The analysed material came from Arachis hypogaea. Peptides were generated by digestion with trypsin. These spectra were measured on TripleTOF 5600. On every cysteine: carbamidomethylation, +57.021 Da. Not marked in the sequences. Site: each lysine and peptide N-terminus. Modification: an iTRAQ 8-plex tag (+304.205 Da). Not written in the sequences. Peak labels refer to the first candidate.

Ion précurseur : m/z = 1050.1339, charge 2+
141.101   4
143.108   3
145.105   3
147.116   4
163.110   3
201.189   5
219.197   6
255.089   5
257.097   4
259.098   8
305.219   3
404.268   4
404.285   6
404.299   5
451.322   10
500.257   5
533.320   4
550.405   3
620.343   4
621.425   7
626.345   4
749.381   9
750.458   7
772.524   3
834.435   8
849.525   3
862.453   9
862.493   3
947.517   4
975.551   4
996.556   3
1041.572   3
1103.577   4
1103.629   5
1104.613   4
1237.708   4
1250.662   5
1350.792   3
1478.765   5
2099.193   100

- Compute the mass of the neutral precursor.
  In daltons, 2098.253, from (m/z − 1.00728) × 2.

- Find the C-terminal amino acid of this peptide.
  The residue is lysine (K).

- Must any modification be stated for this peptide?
  No.

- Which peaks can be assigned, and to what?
  y1 451.322, y3 621.425, y4 750.458, y5 849.525, b1 404.285, b2 533.320, b5 862.493, b6 975.551, b7 1103.629

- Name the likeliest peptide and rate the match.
  VESEILQFVEAVK, confident

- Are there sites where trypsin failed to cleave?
  It has none.